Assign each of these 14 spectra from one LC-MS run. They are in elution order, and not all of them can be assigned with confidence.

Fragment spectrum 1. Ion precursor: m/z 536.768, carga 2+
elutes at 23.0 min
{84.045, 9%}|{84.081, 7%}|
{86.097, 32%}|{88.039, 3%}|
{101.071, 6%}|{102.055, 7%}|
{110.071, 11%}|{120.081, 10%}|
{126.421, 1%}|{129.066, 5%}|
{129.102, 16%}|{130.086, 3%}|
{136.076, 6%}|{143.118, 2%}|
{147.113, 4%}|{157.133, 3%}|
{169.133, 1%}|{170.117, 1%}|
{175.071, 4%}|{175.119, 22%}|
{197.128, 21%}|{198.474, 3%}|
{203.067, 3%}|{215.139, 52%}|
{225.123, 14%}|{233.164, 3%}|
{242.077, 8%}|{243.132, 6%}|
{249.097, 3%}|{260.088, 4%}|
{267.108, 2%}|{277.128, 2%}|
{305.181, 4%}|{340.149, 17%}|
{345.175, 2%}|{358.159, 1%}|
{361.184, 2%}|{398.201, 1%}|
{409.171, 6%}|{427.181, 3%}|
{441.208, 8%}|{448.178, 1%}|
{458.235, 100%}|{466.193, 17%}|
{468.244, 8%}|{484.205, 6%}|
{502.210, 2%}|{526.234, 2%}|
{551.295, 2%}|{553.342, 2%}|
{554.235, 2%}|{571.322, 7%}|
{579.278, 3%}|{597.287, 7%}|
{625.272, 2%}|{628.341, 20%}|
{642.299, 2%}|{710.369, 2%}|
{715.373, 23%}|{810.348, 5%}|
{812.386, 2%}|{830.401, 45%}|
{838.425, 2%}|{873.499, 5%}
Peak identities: 84.045 E-H2O immonium, 86.097 L/I immonium, 88.039 D immonium, 102.055 a1, 175.071 internal DS-CO, 175.119 y1, 203.067 internal DS, 215.139 a2, 225.123 b2-H2O, 242.077 internal DSG-H2O, 243.132 b2, 260.088 internal DSG, 340.149 b3-H2O, 358.159 b3, 361.184 y3, 427.181 b4-H2O, 441.208 y4-NH3, 458.235 y4, 484.205 b5-H2O, 502.210 b5, 571.322 y5, 597.287 b6-H2O, 628.341 y6, 715.373 y7, 812.386 y8-H2O, 830.401 y8
Top candidate: EIDSGIPADR (prob. 0.99)
Looks chimeric with: QGTFHAQGAIEYGTK/3 at m/z 536.60, with 147.113 y1, 305.181 y3, 468.244 y4, 642.299 b6, 710.369 y6, 838.425 y8

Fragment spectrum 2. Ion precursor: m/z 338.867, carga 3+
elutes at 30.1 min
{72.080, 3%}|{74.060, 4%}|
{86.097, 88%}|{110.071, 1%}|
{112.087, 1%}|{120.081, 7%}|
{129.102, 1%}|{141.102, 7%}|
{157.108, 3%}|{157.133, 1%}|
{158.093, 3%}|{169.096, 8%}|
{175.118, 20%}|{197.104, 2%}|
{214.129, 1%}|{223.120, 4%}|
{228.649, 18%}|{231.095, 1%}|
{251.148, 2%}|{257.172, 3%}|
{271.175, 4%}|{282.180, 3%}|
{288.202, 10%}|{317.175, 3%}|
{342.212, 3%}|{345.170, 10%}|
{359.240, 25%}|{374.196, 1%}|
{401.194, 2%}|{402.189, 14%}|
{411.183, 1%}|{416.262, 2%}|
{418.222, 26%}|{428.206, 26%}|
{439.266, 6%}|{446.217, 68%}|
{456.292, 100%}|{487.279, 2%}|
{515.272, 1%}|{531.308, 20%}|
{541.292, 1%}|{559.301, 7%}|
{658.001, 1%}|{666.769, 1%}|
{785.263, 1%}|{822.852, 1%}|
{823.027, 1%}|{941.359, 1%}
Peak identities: 74.060 T immonium, 86.097 L/I immonium, 112.087 R-NH3 immonium, 141.102 internal PA-CO, 157.108 y1-H2O, 158.093 y1-NH3, 169.096 internal PA, 175.118 y1, 197.104 b2-NH3, 214.129 b2, 228.649 y4²⁺, 271.175 y2-NH3, 282.180 internal IPA, 288.202 y2, 317.175 a3, 342.212 y3-NH3, 345.170 b3, 359.240 y3, 418.222 a4, 428.206 b4-H2O, 439.266 y4-NH3, 446.217 b4, 456.292 y4, 531.308 a5, 541.292 b5-H2O, 559.301 b5
Top candidate: RGMTIPALR (prob. 0.99)

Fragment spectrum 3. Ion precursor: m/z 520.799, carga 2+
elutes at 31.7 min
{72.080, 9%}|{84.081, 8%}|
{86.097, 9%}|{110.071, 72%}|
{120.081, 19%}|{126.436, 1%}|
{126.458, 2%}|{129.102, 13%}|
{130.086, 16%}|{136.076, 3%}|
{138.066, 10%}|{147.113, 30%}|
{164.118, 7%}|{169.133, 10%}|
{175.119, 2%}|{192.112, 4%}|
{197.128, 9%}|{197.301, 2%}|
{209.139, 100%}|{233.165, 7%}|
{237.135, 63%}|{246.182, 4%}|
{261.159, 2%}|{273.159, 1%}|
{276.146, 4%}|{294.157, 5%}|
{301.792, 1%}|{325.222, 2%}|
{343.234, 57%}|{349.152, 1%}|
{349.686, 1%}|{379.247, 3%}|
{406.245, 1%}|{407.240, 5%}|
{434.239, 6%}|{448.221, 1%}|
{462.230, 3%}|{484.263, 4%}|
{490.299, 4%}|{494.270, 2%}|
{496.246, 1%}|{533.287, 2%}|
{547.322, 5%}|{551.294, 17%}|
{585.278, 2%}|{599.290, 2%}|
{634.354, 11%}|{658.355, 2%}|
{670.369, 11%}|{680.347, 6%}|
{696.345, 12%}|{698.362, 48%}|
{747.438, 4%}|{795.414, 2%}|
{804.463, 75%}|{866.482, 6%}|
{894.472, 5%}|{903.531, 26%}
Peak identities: 72.080 V immonium, 84.081 K-NH3 immonium, 86.097 L/I immonium, 110.071 H immonium, 120.081 F immonium, 129.102 y1-H2O, 130.086 y1-NH3, 147.113 y1, 169.133 internal PV-CO, 197.128 internal PV, 209.139 a2, 237.135 b2, 246.182 y2, 276.146 b6²⁺, 294.157 b3, 325.222 y3-H2O, 343.234 y3, 349.686 b7²⁺, 379.247 a4, 407.240 b4, 490.299 y4, 494.270 b5, 533.287 b6-H2O, 547.322 y5, 551.294 b6, 634.354 y6, 670.369 a7, 680.347 b7-H2O, 698.362 b7, 747.438 y7, 795.414 b8, 804.463 y8, 866.482 a9, 894.472 b9, 903.531 y9
Top candidate: HVGISGFPVK (prob. 0.99)

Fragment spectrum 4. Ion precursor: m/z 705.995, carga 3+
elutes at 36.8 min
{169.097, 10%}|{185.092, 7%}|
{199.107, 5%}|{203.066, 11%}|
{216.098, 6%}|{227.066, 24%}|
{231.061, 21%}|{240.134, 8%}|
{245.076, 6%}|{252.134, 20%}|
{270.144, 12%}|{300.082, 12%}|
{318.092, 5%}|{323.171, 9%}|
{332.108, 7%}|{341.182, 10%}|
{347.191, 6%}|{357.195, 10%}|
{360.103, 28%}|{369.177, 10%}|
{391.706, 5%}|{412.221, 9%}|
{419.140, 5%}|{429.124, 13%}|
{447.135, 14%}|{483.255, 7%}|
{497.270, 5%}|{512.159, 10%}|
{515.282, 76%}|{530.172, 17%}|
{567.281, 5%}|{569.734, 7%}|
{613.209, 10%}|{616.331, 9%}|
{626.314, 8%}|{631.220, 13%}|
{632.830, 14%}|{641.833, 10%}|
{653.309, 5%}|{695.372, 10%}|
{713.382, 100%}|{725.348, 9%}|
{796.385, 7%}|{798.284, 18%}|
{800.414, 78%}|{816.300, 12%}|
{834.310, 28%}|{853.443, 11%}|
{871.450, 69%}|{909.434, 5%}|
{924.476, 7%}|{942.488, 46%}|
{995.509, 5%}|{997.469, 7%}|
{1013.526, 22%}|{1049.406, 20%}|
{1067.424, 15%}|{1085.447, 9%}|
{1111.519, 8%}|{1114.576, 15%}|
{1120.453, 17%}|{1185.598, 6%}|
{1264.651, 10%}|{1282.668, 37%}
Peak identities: 169.097 internal AP, 185.092 internal SP, 199.107 internal PT, 203.066 internal DS, 216.098 internal TN, 227.066 b2-H2O, 231.061 internal DD, 240.134 internal APA, 245.076 b2, 252.134 internal PAT-H2O, 270.144 internal PAT, 300.082 internal DDS-H2O, 318.092 internal DDS, 332.108 a3, 341.182 internal APAT, 347.191 y3, 357.195 y7²⁺, 360.103 b3, 369.177 internal PAAE, 391.706 y8-H2O²⁺, 412.221 internal PATAA, 419.140 a4, 429.124 b4-H2O, 447.135 b4, 483.255 internal PATAAA, 497.270 y5-H2O, 515.282 y5, 530.172 b5-H2O, 616.331 y6, 631.220 b6-H2O, 632.830 y14-H2O²⁺, 641.833 y14²⁺, 695.372 y7-H2O, 713.382 y7, 800.414 y8, 816.300 b8-H2O, 834.310 b8, 853.443 y9-H2O, 871.450 y9, 924.476 y10-H2O, 942.488 y10, 995.509 y11-H2O, 1013.526 y11, 1114.576 y12, 1264.651 y14-H2O, 1282.668 y14
Top candidate: (+42.01)-SDDSTTNAPATAAASPTPAAEK (prob. 0.99)

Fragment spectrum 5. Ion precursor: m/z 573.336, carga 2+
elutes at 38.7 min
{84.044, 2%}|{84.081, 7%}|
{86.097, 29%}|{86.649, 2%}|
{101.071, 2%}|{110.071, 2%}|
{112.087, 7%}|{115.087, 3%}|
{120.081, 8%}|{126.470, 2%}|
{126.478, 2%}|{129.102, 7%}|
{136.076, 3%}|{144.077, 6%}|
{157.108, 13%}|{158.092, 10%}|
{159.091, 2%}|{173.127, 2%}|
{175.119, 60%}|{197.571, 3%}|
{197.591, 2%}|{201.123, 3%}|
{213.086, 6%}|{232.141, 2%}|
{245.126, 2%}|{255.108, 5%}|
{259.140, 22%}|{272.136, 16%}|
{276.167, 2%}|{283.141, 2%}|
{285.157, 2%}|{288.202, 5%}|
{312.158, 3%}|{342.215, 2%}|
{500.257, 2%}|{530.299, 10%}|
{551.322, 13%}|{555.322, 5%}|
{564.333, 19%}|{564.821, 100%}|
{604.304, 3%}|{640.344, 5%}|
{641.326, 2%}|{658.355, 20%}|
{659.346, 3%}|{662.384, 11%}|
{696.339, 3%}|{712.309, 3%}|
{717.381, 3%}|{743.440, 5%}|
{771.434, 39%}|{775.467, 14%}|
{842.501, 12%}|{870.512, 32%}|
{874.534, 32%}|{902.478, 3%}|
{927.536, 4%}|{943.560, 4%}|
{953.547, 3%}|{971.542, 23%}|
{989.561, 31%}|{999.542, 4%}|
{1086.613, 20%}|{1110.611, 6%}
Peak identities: 86.097 L/I immonium, 112.087 R-NH3 immonium, 157.108 y1-H2O, 158.092 y1-NH3, 173.127 internal LS-CO, 175.119 y1, 201.123 internal LS, 255.108 b2-NH3, 259.140 y2-NH3, 272.136 b2, 276.167 y2, 564.333 prec-H2O²⁺, 564.821 prec-NH3²⁺, 640.344 b6-H2O, 641.326 b6-NH3, 658.355 b6, 662.384 y6, 743.440 a7, 771.434 b7, 775.467 y7, 870.512 b8, 874.534 y8, 953.547 b9-H2O, 989.561 y9
Top candidate: RDVLSSLVTR (prob. 0.99)

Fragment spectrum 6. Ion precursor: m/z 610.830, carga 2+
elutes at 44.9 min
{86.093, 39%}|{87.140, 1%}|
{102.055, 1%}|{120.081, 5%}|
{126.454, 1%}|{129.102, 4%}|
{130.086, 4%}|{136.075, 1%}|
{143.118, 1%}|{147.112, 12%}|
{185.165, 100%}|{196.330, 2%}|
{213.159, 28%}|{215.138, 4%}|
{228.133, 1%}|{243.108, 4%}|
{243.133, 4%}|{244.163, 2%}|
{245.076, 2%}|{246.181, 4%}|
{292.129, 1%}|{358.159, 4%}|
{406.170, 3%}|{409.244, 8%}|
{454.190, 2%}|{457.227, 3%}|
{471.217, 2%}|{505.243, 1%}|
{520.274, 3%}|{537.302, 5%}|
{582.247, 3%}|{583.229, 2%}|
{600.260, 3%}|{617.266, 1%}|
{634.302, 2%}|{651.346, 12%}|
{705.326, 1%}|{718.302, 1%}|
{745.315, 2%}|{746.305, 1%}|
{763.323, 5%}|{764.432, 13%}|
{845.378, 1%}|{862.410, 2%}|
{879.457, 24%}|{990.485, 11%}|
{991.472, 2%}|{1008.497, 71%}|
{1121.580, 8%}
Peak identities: 102.055 E immonium, 129.102 y1-H2O, 130.086 y1-NH3, 136.075 Y immonium, 147.112 y1, 185.165 a2, 213.159 b2, 215.138 internal IE-CO, 228.133 internal LN, 243.108 internal NQ, 243.133 internal IE, 245.076 internal ED, 246.181 y2, 292.129 internal QY, 358.159 internal IED, 406.170 internal NQY, 409.244 y3, 457.227 b4, 471.217 internal DLNQ, 505.243 internal NQYV, 520.274 y4-NH3, 537.302 y4, 651.346 y5, 764.432 y6, 879.457 y7, 990.485 y8-H2O, 991.472 y8-NH3, 1008.497 y8, 1121.580 y9
Top candidate: VIEDLNQYVK (prob. 0.99)

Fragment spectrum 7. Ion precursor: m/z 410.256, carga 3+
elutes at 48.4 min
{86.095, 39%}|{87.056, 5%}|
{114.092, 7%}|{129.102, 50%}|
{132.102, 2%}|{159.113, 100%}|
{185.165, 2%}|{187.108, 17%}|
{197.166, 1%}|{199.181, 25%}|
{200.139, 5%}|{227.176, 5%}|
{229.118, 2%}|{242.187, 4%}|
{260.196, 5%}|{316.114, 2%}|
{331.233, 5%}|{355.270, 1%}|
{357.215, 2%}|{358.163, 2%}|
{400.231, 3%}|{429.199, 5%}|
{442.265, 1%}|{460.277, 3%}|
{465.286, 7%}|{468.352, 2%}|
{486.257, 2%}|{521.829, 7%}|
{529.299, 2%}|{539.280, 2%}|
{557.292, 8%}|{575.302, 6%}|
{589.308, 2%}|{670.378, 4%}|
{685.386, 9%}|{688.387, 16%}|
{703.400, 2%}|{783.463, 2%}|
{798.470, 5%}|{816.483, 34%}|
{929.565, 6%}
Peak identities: 86.095 L/I immonium, 114.092 y1-H2O, 132.102 y1, 159.113 a2, 187.108 b2, 199.181 internal II-CO, 200.139 internal AK, 227.176 internal II, 229.118 internal LD, 242.187 y2-H2O, 260.196 y2, 316.114 internal DEA, 331.233 y3, 355.270 internal IIK, 357.215 internal KLD, 358.163 internal LDE, 400.231 y7-NH3²⁺, 429.199 internal LDEA, 442.265 y4-H2O, 460.277 y4, 465.286 y8²⁺, 468.352 internal IIKL, 486.257 internal KLDE, 521.829 y9²⁺, 557.292 y5-H2O, 575.302 y5, 670.378 y6-H2O, 688.387 y6, 798.470 y7-H2O, 816.483 y7, 929.565 y8
Top candidate: SVIIKLDEAKL (prob. 0.99)

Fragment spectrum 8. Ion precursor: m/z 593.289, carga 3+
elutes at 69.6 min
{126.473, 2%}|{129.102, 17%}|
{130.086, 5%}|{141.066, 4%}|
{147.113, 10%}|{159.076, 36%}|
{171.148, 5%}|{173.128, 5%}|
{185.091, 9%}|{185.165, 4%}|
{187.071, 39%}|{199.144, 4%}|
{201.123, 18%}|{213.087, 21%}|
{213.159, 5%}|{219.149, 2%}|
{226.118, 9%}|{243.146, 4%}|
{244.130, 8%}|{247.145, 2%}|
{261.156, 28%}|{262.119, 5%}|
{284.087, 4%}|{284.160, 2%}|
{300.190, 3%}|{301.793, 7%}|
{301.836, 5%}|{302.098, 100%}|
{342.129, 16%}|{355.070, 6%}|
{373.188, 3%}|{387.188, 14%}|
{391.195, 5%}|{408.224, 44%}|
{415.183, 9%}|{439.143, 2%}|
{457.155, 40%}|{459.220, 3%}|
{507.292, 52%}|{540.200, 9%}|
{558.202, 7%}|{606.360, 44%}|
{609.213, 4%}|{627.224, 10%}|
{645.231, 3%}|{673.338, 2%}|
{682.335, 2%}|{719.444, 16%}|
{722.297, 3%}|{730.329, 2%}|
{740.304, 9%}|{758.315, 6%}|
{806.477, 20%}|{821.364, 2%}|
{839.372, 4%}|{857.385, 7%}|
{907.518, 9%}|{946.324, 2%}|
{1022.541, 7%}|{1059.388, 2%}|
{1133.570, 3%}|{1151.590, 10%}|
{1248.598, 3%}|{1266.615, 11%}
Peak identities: 129.102 y1-H2O, 130.086 y1-NH3, 147.113 y1, 159.076 a2, 171.148 internal VV-CO, 173.128 internal SL-CO, 185.091 internal PD-CO, 185.165 internal LV-CO, 187.071 b2, 199.144 internal VV, 201.123 internal SL, 213.087 internal PD, 213.159 internal LV, 219.149 internal VF-CO, 243.146 y2-H2O, 244.130 y2-NH3, 247.145 internal VF, 261.156 y2, 262.119 internal FN, 284.087 b3-H2O, 300.190 internal SLV, 302.098 b3, 342.129 internal PDE, 387.188 a4, 391.195 y3-NH3, 408.224 y3, 415.183 b4, 457.155 internal PDED, 507.292 y4, 558.202 internal PDEDT, 606.360 y5, 645.231 internal PDEDTS, 673.338 y12-H2O²⁺, 682.335 y12²⁺, 719.444 y6, 806.477 y7, 907.518 y8, 1022.541 y9, 1133.570 y10-H2O, 1151.590 y10, 1248.598 y11-H2O, 1266.615 y11
Top candidate: DADIPDEDTSLVVFNK (prob. 0.99)

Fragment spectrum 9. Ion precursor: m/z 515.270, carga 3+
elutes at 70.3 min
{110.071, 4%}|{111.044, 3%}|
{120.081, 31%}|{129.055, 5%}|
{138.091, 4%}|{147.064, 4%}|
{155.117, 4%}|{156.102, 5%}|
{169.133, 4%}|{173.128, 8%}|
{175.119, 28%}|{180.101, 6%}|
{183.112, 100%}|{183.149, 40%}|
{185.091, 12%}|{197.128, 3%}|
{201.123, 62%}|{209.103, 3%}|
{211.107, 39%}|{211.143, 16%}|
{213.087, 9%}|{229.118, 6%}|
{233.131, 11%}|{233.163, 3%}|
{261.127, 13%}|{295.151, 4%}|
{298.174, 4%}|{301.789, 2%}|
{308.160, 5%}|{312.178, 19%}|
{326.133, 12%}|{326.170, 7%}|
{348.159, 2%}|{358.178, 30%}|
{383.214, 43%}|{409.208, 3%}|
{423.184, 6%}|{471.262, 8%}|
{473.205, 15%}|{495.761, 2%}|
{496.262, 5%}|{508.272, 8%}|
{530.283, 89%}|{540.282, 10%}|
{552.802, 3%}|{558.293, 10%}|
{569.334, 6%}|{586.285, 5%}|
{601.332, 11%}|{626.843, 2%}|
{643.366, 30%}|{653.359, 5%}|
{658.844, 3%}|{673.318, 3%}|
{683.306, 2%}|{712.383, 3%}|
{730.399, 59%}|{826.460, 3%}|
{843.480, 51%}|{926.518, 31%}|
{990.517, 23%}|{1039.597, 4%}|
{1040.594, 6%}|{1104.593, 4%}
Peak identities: 110.071 H immonium, 120.081 F immonium, 175.119 y1, 183.149 internal PI-CO, 185.091 internal DP-CO, 201.123 a2, 209.103 internal AH, 211.107 b2-H2O, 211.143 internal PI, 213.087 internal DP, 229.118 b2, 233.131 internal IM(+15.99)-CO, 261.127 internal IM(+15.99), 295.151 y2-NH3, 312.178 y2, 326.133 b3-H2O, 326.170 internal DPI, 348.159 internal M(+15.99)LS, 358.178 internal PIM(+15.99), 383.214 y3, 423.184 b4-H2O, 471.262 internal PIM(+15.99)L, 473.205 internal DPIM(+15.99), 495.761 y8²⁺, 530.283 y4, 558.293 internal PIM(+15.99)LS, 643.366 y5, 683.306 b6-H2O, 712.383 y6-H2O, 730.399 y6, 826.460 y7-NH3, 843.480 y7, 926.518 y8-CH4SO, 990.517 y8, 1039.597 y9-CH4SO
Top candidate: EVDPIM(+15.99)LSIFAHR (prob. 0.99)

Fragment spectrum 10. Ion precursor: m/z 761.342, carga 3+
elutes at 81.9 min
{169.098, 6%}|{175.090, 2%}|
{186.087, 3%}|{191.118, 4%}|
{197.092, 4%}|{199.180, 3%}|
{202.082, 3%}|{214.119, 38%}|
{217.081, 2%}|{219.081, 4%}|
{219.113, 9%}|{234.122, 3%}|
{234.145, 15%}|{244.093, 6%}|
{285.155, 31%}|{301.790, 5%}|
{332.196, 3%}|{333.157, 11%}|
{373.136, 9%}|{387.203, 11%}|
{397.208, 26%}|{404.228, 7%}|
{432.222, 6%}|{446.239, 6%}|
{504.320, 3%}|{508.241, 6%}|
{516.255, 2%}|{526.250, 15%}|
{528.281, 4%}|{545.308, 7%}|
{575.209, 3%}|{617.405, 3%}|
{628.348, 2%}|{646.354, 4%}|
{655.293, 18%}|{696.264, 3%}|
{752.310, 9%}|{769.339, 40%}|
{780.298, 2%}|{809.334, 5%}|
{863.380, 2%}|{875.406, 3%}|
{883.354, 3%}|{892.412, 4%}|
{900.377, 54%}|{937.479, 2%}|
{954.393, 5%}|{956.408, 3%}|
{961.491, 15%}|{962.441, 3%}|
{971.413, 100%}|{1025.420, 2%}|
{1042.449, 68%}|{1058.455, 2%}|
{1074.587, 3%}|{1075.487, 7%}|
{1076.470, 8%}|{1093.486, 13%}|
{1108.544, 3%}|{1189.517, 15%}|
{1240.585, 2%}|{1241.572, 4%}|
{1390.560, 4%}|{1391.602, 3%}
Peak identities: 186.087 internal NA, 191.118 internal AF-CO, 197.092 b2-NH3, 202.082 internal SN, 214.119 b2, 217.081 internal TD, 219.081 internal MS, 219.113 internal AF, 234.145 y2, 244.093 internal NE, 285.155 b3, 332.196 internal AFL, 333.157 internal NAF, 373.136 internal NEE, 397.208 y3, 404.228 a4, 432.222 b4, 446.239 internal NAFL, 508.241 y4-H2O, 526.250 y4, 528.281 b5-NH3, 545.308 b5, 628.348 b6-H2O, 646.354 b6, 655.293 y5, 752.310 y6-NH3, 769.339 y6, 883.354 y7-NH3, 900.377 y7, 954.393 y8-NH3, 971.413 y8, 1025.420 y9-NH3, 1042.449 y9, 1075.487 b10-H2O, 1076.470 b10-NH3, 1189.517 y10
Top candidate: VNAFLTDMSNFAAMNEEYSK (prob. 0.99)

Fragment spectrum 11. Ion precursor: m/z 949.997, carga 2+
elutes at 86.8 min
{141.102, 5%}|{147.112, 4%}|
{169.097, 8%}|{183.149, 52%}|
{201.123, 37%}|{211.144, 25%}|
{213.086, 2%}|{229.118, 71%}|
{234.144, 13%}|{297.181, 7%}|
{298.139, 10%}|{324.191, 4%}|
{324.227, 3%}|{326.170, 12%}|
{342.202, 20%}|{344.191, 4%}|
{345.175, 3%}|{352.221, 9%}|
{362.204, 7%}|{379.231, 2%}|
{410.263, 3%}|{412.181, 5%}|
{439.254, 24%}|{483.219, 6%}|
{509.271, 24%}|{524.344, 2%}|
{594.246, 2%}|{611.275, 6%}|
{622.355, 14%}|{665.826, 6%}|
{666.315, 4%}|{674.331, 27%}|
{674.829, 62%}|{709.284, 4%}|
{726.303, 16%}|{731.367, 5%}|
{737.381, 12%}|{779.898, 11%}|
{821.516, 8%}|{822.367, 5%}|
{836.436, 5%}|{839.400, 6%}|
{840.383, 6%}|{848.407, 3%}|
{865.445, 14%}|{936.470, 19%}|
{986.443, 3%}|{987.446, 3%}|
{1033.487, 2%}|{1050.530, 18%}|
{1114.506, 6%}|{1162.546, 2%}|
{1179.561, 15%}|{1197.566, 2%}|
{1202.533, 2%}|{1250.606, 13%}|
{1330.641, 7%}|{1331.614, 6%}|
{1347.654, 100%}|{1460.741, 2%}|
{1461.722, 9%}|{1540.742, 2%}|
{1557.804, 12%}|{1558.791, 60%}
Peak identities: 141.102 internal PA-CO, 147.112 y1, 169.097 internal PA, 183.149 internal LP-CO, 201.123 a2, 211.144 internal LP, 229.118 b2, 234.144 y2, 298.139 internal PAE, 324.191 b3-H2O, 324.227 internal LLP, 342.202 b3, 344.191 y3-H2O, 345.175 y3-NH3, 362.204 y3, 379.231 internal PLPA, 412.181 internal PAEN, 439.254 b4, 483.219 internal PAENA, 509.271 y4, 611.275 internal PAENAQ, 622.355 y5, 674.331 y12²⁺, 737.381 y6, 848.407 y7-NH3, 865.445 y7, 936.470 y8, 1033.487 y9-NH3, 1050.530 y9, 1162.546 y10-NH3, 1179.561 y10, 1250.606 y11, 1347.654 y12, 1460.741 y13, 1557.804 y14
Top candidate: DLLPLPAENAQDIFQSK (prob. 0.99)

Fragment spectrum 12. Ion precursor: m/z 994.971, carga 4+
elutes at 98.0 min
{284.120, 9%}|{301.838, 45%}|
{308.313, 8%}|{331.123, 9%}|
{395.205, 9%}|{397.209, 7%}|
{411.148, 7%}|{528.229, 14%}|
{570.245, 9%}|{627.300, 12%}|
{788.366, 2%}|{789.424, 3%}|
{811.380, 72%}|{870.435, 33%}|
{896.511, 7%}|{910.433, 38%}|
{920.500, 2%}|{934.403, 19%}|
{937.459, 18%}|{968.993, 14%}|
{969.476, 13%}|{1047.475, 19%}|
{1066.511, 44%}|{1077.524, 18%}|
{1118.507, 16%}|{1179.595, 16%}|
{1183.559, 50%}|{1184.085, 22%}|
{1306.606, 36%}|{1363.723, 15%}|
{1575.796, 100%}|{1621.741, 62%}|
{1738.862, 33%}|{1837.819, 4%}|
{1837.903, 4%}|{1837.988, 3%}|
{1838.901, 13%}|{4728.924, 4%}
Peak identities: 331.123 b3, 397.209 y6²⁺, 411.148 b4-NH3, 528.229 internal PDSEV, 570.245 b6, 937.459 y8, 968.993 y17²⁺, 1066.511 y9, 1179.595 y10, 1183.559 b12, 1363.723 y12, 1575.796 y14, 1738.862 y15, 1837.903 y16
Top candidate: SENPAAAEGGWLSDINPDSEVVYPDALIESGFDEVKR (prob. 0.90)

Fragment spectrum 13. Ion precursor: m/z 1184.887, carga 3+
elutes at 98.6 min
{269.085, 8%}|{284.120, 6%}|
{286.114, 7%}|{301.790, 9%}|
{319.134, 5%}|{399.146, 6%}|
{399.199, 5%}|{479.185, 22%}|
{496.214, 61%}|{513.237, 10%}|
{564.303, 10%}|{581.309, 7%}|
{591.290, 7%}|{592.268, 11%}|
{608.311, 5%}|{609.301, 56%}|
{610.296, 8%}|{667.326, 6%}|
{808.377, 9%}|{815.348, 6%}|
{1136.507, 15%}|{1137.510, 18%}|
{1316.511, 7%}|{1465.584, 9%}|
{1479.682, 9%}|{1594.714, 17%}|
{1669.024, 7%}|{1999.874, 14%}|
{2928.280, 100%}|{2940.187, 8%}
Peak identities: 284.120 internal PDA, 286.114 internal GNN, 399.146 internal PDAD, 399.199 b4, 496.214 b5-NH3, 513.237 b5, 564.303 y4, 608.311 b6-H2O, 609.301 b6-NH3, 808.377 y6, 1136.507 y10, 1137.510 y10 13C, 1479.682 y14, 1594.714 y15, 1999.874 y18
Top candidate: QVGNNIPDADITAMIEEFDASGKGGVDEDEFLR (prob. 0.90)

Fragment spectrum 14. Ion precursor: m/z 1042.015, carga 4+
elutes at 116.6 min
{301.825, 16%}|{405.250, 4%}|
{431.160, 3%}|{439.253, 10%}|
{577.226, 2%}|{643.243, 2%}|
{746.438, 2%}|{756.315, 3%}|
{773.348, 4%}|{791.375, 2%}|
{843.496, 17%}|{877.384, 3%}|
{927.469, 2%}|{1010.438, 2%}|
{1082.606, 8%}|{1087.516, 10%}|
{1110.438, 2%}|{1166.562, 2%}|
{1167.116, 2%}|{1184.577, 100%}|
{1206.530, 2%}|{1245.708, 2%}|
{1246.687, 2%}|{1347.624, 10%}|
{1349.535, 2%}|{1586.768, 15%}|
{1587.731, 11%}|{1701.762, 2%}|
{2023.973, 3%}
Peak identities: 405.250 internal PPPL, 431.160 b4-NH3, 439.253 internal PILD, 577.226 b5, 773.348 b7-H2O, 877.384 y7, 1087.516 y9, 1110.438 b10, 1166.562 y10-H2O, 1184.577 y10, 1347.624 y11, 1586.768 y14
Top candidate: QM(+15.99)ATETLGDM(+15.99)ISGIGAAGPPPLPILDPAAYPPLSLEEEDR (prob. 0.60); or something else (prob. 0.40)

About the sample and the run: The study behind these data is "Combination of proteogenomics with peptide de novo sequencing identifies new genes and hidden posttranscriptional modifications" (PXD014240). Source species: Sordaria macrospora. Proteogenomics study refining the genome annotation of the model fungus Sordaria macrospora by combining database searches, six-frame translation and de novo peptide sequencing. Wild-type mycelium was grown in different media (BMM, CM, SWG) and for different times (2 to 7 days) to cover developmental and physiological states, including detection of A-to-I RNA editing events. Recorded for this sample: strain: R19027 (wild type); genotype: wild type; genome: PRJNA391581; material: mycelium; time: 7 days; medium: BMM liquid medium; method: trypsin digestion, pH 8. enzyme=trypsin.